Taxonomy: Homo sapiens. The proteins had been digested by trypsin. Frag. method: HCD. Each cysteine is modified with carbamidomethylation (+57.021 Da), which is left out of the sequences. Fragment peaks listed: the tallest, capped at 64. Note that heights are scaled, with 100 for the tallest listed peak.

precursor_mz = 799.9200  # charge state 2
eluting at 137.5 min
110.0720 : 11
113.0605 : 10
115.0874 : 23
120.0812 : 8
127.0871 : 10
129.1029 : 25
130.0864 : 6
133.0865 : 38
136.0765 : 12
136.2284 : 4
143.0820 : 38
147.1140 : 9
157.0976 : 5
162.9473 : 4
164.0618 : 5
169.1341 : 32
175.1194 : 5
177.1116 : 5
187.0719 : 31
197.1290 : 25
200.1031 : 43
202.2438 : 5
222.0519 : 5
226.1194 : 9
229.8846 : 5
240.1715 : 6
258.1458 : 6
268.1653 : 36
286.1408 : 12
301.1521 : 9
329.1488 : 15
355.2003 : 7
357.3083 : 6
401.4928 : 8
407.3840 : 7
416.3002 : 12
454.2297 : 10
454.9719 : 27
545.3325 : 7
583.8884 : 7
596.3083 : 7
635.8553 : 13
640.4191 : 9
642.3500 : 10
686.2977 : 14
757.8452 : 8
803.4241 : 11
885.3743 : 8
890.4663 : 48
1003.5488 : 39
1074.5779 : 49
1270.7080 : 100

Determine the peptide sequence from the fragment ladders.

A neutral mass of 1597.825 Da follows from the precursor at m/z 799.9200 with charge 2+.

y ladder, starting at 19.018 for water plus a proton, read from the C-terminus:
y1 147.1140: +128.0962 = K
y3 416.3002: +269.1862 = possibly L/I + R
y4 545.3325: +129.0323 = E
y6 803.4241: +258.0916 = possibly E + E
y7 890.4663: +87.0422 = S
y8 1003.5488: +113.0825 = L/I
y9 1074.5779: +71.0291 = A
y11 1270.7080: +196.1301 = possibly P + V
Gap from the last y ion to MH+: 328.12 = residues left unassigned

b series, N-terminal residue first, counted from a proton (1.007):
b 143.0820: +142.0747 = possibly A + A
b 200.1031: +57.0211 = G
b 329.1488: +129.0457 = E
b 596.3083: +267.1595 = residues left unassigned

These steps get as far as <gap 142.0747>GE<gap 196.1301>ALS<gap 258.0916>E<gap 269.1862>K, leaving the gaps open. I and L are not distinguished.

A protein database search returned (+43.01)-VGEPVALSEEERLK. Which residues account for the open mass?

(+43.01)-V accounts for the 142.0747 gap (calc. 142.074).
PV accounts for the 196.1301 gap (calc. 196.121).
EE accounts for the 258.0916 gap (calc. 258.085).
RL accounts for the 269.1862 gap (calc. 269.185).
Peptide mass: 1597.831 Da (calculated).

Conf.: probable
Fragment ions:
  115.09 a1+
  129.10 y1-H2O+
  130.09 y1-NH3+
  143.08 b1+
  147.11 y1+
  169.13 int(PV-CO)
  187.07 int(GE)
  197.13 int(PV)
  200.10 b2+
  268.17 int(PVA)
  301.15 a3+
  329.15 b3+
  416.30 y3+
  545.33 y4+
  596.31 b6+
  635.86 y11++
  803.42 y6+
  890.47 y7+
  1003.55 y8+
  1074.58 y9+
  1270.71 y11+